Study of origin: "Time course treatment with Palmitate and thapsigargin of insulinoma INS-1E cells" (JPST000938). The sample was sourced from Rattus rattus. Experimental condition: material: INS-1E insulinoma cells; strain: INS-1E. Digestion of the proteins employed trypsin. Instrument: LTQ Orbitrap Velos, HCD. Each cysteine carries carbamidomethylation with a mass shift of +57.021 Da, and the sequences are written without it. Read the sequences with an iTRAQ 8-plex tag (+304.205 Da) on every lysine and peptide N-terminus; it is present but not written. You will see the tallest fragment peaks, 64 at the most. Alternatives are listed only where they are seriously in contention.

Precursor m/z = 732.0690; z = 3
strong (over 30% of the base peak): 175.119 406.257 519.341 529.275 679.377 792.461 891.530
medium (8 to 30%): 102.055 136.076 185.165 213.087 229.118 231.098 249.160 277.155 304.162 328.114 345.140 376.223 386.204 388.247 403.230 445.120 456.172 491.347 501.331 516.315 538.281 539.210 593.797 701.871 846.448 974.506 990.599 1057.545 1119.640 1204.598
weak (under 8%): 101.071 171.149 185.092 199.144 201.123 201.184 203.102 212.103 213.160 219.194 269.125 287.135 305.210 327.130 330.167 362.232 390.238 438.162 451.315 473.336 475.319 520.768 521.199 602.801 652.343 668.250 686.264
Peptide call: TLPDDQTEVVIYIVER (almost certain, 99%)
Modifications: only the fixed ones
Calculated mass: 2193.1836 Da
Share of listed intensity explained: 80%
Cleavages seen: 13 of 15
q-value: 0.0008
Precursor neutral mass: 2193.185 Da
Residues the ladder does not order: P3-D5
Fragment assignments: y1 (175.12), y2 (304.16), y3 (403.23), y4 (516.32), y5 (679.38), y6 (792.46), y7 (891.53), y8 (990.60), y9 (1119.64), b1 (406.26), b2 (519.34), b5 (846.45), b6 (974.51), b8 (1204.60), y2-NH3 (287.14), y3-NH3 (386.20), b2-H2O (501.33), b7-H2O (1057.55), a2 (491.35), internal VV-CO (171.15), internal PD-CO (185.09), internal VI-CO (185.17), internal VV (199.14), internal EV-CO (201.12), internal TE-CO (203.10), internal PD (213.09), internal VI (213.16), internal EV (229.12), internal TE (231.10), internal IY-CO (249.16), internal IY (277.16), internal DQT-H2O (327.13), internal PDD (328.11), internal TEV (330.17), internal DQT (345.14), internal VIY (376.22), internal IYI (390.24), internal PDDQ (456.17), internal PDDQTE (686.26), imm(Q) (101.07), imm(E) (102.06), imm(Y) (136.08), tag ion (305.21)